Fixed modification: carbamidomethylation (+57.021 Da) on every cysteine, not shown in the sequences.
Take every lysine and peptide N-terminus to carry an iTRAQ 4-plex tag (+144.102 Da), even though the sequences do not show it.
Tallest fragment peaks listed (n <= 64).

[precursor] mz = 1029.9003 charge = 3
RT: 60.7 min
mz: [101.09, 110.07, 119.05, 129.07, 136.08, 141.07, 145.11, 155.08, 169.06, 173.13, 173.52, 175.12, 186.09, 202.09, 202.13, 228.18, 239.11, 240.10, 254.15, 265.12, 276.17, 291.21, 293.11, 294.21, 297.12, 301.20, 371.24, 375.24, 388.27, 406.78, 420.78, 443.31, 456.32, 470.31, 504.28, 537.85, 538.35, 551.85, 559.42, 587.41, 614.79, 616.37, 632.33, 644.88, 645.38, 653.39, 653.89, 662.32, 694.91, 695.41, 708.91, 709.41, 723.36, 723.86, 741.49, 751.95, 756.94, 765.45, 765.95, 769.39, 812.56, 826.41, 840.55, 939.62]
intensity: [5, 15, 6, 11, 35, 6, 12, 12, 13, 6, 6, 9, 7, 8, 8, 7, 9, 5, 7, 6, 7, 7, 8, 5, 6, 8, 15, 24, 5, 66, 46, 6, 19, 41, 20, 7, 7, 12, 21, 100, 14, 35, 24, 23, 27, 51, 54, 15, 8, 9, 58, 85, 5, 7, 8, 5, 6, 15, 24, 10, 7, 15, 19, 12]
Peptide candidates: {"GLKPGVVYEGQLISIQQYGHQEVTR": 0.99}
Molecular formula: C133[13C]6H223N37[15N]2O40
Precursor mass error: +1.1 ppm
Explained intensity: 69%
Backbone bonds with an ion: 18 of 24
Protein match: Fibronectin (FN1, P02751)
Taxon: Homo sapiens
Observed mass: 3086.679 Da
Order not shown by the fragments: L2-K3, P4-G5, S14-Y18
Explained peaks: immonium H at 110.07, immonium Y at 136.08, cleaved tag at 145.11, PG internal at 155.08, y1 at 175.12, GQ internal at 186.09, b1 at 202.13, PGV internal at 254.15, YE-CO internal at 265.12, y2 at 276.17, YE internal at 293.11, b3^2+ at 294.21, b5^2+ at 371.24, y3 at 375.24, b6^2+ at 420.78, b7^2+ at 470.31, y4 at 504.28, b8^2+ at 551.85, a3 at 559.42, b3 at 587.41, y10-NH3^2+ at 614.79, b9^2+ at 616.37, y5 at 632.33, b10^2+ at 644.88, b10^2+ isotope at 645.38, b11^2+ at 708.91, b11^2+ isotope at 709.41, y12^2+ at 723.36, y12^2+ isotope at 723.86, b5 at 741.49, b12-NH3^2+ at 756.94, b12^2+ at 765.45, b12^2+ isotope at 765.95, y6 at 769.39, a6 at 812.56, y7 at 826.41, b6 at 840.55, b7 at 939.62

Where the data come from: The origin of the sample is Homo sapiens. The study examines the proteomic basis of intracranial aneurysm formation, rupture and subsequent cerebral vasospasm. Pooled brain vessel tissue and serum from three patient subgroups with intracranial aneurysm and a control group without cerebrovascular disorder were compared by iTRAQ labelling, with each run holding all four groups. Experimental condition: material: brain vessel tissue; groups in itraq mix: control and three intracranial aneurysm subgroups (pooled). The peptides come from proteins digested with trypsin. The peptide ions were fragmented by HCD; the mass spectrometer was LTQ Orbitrap.